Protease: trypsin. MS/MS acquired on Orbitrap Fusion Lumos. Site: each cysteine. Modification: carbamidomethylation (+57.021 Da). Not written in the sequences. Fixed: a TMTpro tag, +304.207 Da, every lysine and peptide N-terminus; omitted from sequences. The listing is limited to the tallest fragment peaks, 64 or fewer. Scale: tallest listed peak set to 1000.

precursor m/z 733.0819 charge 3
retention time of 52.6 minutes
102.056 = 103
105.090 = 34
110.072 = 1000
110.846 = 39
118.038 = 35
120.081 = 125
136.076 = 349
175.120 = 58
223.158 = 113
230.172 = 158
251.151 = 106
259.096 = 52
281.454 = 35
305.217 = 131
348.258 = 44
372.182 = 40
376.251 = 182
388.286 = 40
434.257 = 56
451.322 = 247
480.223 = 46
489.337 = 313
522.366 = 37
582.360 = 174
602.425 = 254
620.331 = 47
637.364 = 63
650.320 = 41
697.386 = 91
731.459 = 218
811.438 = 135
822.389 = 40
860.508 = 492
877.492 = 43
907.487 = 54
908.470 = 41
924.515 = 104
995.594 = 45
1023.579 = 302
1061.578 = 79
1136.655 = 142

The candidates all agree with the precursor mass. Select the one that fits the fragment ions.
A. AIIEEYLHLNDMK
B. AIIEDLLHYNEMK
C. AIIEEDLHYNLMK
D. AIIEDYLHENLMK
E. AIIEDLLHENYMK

It's A: AIIEEYLHLNDMK.

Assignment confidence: very high, 99%
Assigned peaks:
110.072: immonium H
860.508: b5
136.076: immonium Y
489.337: b2
1023.579: b6
602.425: b3
451.322: y1
731.459: b4
376.251: b1
582.360: y2
1136.655: b7
811.438: y4
305.217: cleaved tag
223.158: internal-LH-CO
251.151: internal-LH
924.515: y5
102.056: immonium E
697.386: y3
1061.578: y6
637.364: b8++
907.487: y5-NH3
480.223: internal-HLND
348.258: a1